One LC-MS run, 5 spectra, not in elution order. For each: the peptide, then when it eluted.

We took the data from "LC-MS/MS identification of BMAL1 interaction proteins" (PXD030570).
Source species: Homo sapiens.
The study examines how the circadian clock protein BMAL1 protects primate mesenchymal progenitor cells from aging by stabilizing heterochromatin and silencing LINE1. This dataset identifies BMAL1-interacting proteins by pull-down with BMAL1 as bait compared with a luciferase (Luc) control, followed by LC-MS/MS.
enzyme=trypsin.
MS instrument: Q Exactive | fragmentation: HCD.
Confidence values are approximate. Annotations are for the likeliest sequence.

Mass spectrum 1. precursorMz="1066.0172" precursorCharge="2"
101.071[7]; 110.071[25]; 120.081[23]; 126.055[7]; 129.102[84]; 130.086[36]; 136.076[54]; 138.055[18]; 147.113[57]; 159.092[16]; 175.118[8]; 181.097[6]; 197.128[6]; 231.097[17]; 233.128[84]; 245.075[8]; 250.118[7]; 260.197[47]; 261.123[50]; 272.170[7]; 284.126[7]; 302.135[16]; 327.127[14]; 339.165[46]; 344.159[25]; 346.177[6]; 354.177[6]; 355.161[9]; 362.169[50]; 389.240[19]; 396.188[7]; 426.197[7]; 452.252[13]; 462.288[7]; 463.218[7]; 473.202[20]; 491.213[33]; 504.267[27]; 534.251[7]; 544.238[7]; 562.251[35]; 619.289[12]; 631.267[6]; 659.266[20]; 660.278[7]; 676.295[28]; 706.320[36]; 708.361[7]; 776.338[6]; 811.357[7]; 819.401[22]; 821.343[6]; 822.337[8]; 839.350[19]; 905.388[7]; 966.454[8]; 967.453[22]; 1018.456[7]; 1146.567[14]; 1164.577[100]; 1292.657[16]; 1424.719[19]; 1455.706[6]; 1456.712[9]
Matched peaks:
mz,ion
147.113,y1
260.197,y2
389.240,y3
504.267,y4
619.289,y5
706.320,y6
819.401,y7
1164.577,y10
1292.657,y11
261.123,b2
362.169,b3
491.213,b4
562.251,b5
676.295,b6
839.350,b7
967.453,b8
129.102,y1-18
130.086,y1-17
1146.567,y10-18
344.159,b3-18
473.202,b4-18
544.238,b5-18
659.266,b6-17
821.343,b7-18
822.337,b7-17
233.128,a2
463.218,a4
534.251,a5
811.357,a7
231.097,internal-TE
245.075,internal-DE
284.126,internal-TEA-18
302.135,internal-TEA
346.177,internal-PTF
120.081,immonium F
136.076,immonium Y
Putative peptide: PYTEANYKPTFLSDDELK, near certain
Eluted at 55.2 min

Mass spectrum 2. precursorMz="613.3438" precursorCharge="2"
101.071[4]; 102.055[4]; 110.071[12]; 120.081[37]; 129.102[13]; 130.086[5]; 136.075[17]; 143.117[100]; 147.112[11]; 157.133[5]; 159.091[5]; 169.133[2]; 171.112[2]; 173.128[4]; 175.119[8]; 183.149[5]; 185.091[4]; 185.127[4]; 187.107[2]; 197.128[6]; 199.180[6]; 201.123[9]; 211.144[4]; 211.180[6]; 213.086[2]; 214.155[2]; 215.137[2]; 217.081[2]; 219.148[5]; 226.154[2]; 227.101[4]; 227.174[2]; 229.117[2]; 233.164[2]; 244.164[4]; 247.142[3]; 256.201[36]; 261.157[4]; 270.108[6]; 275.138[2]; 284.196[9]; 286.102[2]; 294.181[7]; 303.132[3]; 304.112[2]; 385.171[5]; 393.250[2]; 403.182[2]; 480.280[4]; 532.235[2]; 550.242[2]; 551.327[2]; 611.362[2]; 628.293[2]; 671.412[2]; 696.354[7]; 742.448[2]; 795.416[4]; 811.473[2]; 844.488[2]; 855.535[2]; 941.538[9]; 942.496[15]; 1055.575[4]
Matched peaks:
mz,ion
147.112,y1
294.181,y2
393.250,y3
480.280,y4
696.354,y6
795.416,y7
942.496,y8
1055.575,y9
171.112,b1
284.196,b2
129.102,y1-18
130.086,y1-17
143.117,a1
256.201,a2
187.107,internal-VS
217.081,internal-SE
219.148,internal-FV-28
233.164,internal-LF-28
247.142,internal-FV
261.157,internal-LF
286.102,internal-SES-18
304.112,internal-SES
403.182,internal-VSES
102.055,immonium E
120.081,immonium F
Putative peptide: [+57.0215]-ILFVSESVFK, very likely
Eluted at 68.5 min

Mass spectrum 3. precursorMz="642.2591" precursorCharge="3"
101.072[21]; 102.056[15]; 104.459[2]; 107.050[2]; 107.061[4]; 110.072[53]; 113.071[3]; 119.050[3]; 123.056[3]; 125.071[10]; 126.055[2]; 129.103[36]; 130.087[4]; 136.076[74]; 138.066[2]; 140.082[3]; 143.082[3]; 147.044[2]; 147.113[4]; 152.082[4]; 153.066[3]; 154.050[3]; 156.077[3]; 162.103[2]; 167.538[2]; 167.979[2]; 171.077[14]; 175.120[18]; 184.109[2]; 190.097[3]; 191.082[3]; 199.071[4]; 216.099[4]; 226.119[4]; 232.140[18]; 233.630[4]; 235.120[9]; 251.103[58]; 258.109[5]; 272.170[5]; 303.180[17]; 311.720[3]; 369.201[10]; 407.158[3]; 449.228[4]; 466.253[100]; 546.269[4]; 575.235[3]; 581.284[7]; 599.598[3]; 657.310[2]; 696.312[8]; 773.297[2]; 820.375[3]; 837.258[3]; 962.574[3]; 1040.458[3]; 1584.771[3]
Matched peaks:
mz,ion
175.120,y1
232.140,y2
369.201,y3
466.253,y4
233.630,y4^2+
581.284,y5
696.312,y6
407.158,b3
449.228,y4-17
251.103,a2
235.120,internal-PH
258.109,internal-QE
101.072,immonium Q
102.056,immonium E
110.072,immonium H
136.076,immonium Y
Putative peptide: DYQESM[+15.9949]DTDKDDPHGR, near certain
Eluted at 12.7 min

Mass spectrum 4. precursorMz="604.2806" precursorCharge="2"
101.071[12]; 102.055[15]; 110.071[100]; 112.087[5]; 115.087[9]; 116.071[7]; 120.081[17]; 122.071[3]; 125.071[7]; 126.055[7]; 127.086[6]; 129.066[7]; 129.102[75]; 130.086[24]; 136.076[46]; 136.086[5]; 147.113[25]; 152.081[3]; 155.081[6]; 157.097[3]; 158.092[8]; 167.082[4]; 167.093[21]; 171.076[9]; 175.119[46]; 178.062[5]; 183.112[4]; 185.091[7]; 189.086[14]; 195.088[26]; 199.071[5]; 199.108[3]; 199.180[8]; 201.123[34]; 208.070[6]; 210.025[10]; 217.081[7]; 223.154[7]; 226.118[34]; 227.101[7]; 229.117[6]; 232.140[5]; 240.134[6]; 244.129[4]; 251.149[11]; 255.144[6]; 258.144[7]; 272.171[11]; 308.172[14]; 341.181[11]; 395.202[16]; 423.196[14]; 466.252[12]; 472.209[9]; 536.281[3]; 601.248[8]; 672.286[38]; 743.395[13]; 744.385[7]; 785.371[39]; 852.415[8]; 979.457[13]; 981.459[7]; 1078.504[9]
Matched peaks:
mz,ion
175.119,y1
472.209,y3
601.248,y4
672.286,y5
785.371,y6
979.457,y8
229.117,b2
423.196,b4
536.281,b5
158.092,y1-17
201.123,a2
258.144,a3
395.202,a4
308.172,internal-IGH
102.055,immonium E
110.071,immonium H
112.087,immonium R-17
Putative peptide: DIGHLAEC[+57.0215]HR, very likely
Eluted at 18.8 min

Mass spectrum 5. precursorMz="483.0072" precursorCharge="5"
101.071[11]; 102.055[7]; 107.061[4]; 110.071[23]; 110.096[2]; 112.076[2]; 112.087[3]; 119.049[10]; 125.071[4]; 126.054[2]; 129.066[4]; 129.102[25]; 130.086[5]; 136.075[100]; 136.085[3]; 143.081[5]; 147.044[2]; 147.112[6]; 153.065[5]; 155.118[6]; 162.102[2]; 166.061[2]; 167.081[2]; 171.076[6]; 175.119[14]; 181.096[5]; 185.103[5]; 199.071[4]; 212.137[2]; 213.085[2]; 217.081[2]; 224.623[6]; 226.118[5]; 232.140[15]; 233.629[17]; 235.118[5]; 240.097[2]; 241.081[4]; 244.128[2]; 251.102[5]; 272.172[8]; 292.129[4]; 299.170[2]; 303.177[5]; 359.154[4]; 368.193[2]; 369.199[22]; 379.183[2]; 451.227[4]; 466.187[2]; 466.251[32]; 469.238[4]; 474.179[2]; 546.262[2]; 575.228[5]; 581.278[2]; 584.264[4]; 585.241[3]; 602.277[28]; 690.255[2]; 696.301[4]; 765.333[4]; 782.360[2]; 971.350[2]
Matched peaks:
mz,ion
175.119,y1
232.140,y2
369.199,y3
185.103,y3^2+
466.251,y4
233.629,y4^2+
581.278,y5
696.301,y6
155.118,b1
212.137,b2
299.170,b3
244.128,b5^2+
602.277,b6
765.333,b7
368.193,b4-18
469.238,b5-18
584.264,b6-18
199.071,internal-TD-18
213.085,internal-DP
217.081,internal-TD
235.118,internal-PH
292.129,internal-YQ
359.154,internal-DKD
474.179,internal-DKDD
101.071,immonium Q
102.055,immonium E
110.071,immonium H
112.087,immonium R-17
136.075,immonium Y
Putative peptide: [+26.0157]-KGSSTDYQESM[+15.9949]DTDKDDPHGR, very likely
Eluted at 12.9 min